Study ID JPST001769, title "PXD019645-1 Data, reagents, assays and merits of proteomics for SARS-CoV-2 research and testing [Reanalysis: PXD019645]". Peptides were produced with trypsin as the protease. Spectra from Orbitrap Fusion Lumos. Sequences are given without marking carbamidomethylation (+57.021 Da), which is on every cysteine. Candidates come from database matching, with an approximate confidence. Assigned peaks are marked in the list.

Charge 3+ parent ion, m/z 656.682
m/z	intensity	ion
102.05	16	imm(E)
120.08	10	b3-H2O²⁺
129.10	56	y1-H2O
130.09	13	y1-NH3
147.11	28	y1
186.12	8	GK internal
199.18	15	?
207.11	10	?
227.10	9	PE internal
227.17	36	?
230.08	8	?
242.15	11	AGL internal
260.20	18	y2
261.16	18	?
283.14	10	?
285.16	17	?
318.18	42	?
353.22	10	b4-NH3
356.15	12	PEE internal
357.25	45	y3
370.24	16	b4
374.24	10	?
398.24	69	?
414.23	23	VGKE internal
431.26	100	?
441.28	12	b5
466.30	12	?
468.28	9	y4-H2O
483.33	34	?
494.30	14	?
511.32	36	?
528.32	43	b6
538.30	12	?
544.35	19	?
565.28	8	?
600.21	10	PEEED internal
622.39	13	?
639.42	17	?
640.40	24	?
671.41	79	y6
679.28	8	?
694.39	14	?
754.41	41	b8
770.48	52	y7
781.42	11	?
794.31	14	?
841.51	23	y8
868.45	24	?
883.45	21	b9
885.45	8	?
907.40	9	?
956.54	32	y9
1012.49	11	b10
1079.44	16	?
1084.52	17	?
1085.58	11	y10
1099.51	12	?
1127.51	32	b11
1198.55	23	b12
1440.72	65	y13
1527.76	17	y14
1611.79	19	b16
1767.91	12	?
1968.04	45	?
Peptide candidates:
* KAGLASPEEEDAVGKEPLK: 0.99
Matched intensity: 52%
Bond coverage: 12 of 18
Measured neutral mass: 1967.024 Da
Residues the ladder does not order: K1-L4, P7-E8, G14-E16